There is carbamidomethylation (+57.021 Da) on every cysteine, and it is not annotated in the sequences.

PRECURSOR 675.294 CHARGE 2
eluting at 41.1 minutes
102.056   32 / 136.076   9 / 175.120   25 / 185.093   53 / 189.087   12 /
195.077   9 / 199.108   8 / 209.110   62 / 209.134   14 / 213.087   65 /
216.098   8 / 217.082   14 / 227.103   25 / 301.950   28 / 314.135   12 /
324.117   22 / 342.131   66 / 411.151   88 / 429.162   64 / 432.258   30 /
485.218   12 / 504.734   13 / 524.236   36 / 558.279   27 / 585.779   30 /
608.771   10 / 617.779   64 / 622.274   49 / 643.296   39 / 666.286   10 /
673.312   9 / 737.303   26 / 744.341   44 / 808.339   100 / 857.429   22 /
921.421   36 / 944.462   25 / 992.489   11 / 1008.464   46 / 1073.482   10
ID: DPESIADHM[Oxidation]YR (0.99)
Mods: oxidation on M9 | Calculated monoisotopic mass: 1348.5718 Da | Matched intensity: 86% | Backbone bonds with an ion: 9 of 10 | Stretches of unproven order: M9-Y10
Peaks accounted for:
102.056   32 E immonium / 136.076   9 Y immonium / 175.120   25 y1 / 185.093   53 a2 / 189.087   12 int(ES-CO) /
195.077   9 b2-H2O / 199.108   8 int(PE-CO) / 209.110   62 n/a / 209.134   14 n/a / 213.087   65 b2 /
216.098   8 n/a / 217.082   14 int(ES) / 227.103   25 int(PE) / 301.950   28 n/a / 314.135   12 a3 /
324.117   22 b3-H2O / 342.131   66 b3 / 411.151   88 b4-H2O / 429.162   64 b4 / 432.258   30 n/a /
485.218   12 y3 / 504.734   13 y8^2+ / 524.236   36 b5-H2O / 558.279   27 y4-CH4SO / 585.779   30 y10-CH4SO^2+ /
608.771   10 y10-H2O^2+ / 617.779   64 y10^2+ / 622.274   49 y4 / 643.296   39 precursor-CH4SO^2+ / 666.286   10 precursor-H2O^2+ /
673.312   9 n/a / 737.303   26 y5 / 744.341   44 y6-CH4SO / 808.339   100 y6 / 857.429   22 y7-CH4SO /
921.421   36 y7 / 944.462   25 y8-CH4SO / 992.489   11 n/a / 1008.464   46 y8 / 1073.482   10 n/a

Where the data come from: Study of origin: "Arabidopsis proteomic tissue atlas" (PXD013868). This sample is of Arabidopsis thaliana origin. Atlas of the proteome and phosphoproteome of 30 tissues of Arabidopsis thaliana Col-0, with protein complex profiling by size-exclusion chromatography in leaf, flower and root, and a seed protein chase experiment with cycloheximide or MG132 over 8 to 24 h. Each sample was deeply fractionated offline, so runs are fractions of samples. Recorded for this sample: strain: Columbia-0; genotype: wild type. Proteolysis was carried out with trypsin. Acquisition details: instrument Q Exactive HF, fragmentation HCD.